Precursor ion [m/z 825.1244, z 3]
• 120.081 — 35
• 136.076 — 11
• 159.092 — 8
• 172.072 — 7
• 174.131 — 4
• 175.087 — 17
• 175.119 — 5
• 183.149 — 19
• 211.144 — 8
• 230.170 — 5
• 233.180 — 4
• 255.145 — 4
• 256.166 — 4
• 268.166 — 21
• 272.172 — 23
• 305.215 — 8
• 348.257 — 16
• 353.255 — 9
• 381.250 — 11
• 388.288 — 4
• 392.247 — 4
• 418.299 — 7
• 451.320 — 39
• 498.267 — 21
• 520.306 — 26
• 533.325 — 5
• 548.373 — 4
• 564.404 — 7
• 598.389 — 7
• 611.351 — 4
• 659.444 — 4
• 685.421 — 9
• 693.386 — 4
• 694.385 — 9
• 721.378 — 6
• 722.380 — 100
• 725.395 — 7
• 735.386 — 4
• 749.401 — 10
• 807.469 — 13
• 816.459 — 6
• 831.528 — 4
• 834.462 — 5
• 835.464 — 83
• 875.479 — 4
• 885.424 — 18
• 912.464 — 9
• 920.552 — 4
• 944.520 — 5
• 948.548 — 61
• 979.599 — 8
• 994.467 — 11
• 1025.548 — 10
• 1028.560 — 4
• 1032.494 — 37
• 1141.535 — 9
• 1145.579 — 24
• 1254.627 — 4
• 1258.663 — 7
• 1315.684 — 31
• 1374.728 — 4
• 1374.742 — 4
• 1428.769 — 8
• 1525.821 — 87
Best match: (tmtpro)-SAGW(ox)IIPIGLLFC(cam)NLPEPR, probability 90%
Modifications: a TMTpro tag on the N-terminus, oxidation on W4 and carbamidomethylation on C13 | Formula: C109[13C]7H182N26[15N]2O29S | Precursor error: -0.4 ppm | Matched intensity: 71% | Neutral mass: 2472.351 Da | Residues the ladder does not order: A2-G3, P16-E17
Fragment ions: b4 = 722.380 | y13 = 1525.821 | b5 = 835.464 | b6 = 948.548 | y8 = 1032.494 | immonium F = 120.081 | y11 = 1315.684 | b3 = 520.306 | y9 = 1145.579 | y2 = 272.172 | y4 = 498.267 | int(PIG) = 268.166 | int(IP-CO) = 183.149 | y7 = 885.424 | a5 = 807.469 | int(IPIG) = 381.250 | a4 = 694.385 | int(IP) = 211.144 | y12 = 1428.769 | immonium W = 159.092 | cleaved tag = 305.215 | y10 = 1258.663 | y6 = 725.395 | y1 = 175.119 | a6 = 920.552 | y5 = 611.351 | y2-NH3 = 255.145 | b1 = 392.247

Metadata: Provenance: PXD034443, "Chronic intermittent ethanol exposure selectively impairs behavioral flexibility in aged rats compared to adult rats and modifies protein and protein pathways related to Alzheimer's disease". Organism(s): Rattus norvegicus. Sample conditions: material: hippocampus; time: aged (70 weeks old at start); tmt mix: ethanol gavage and water gavage rats; fraction: 4. The proteins had been digested by trypsin. The instrument used was Q Exactive HF.